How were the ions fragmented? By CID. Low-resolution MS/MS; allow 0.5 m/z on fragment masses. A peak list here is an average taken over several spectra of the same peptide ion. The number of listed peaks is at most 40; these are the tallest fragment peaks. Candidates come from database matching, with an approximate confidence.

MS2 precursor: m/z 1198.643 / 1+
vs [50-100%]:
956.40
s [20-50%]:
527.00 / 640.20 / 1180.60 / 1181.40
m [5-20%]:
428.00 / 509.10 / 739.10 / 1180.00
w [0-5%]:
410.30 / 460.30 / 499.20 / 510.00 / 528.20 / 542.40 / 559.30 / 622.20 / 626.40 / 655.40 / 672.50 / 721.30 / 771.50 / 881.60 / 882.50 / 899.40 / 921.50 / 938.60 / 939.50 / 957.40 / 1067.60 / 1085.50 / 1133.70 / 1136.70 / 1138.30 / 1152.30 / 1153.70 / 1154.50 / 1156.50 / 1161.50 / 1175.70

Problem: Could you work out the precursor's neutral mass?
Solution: A neutral mass of 1197.636 Da follows from (m/z − 1.00728) × 1.

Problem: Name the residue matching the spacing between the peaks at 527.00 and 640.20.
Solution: The peaks are 113.20 apart, matching leucine or isoleucine (L/I) with residue mass 113.08.

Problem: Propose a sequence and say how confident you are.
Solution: {"[+42.0106]-AEGQVLVLDGR": "99%"}

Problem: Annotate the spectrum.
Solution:
  509.10 b(5)-H2O
  510.00 b(5)-H2O M+1
  527.00 b(5)
  559.30 y(5)
  640.20 b(6)
  739.10 b(7)
  771.50 y(7)
  956.40 y(9)
  957.40 y(9) M+1
  1085.50 y(10)
  1180.60 precursor-H2O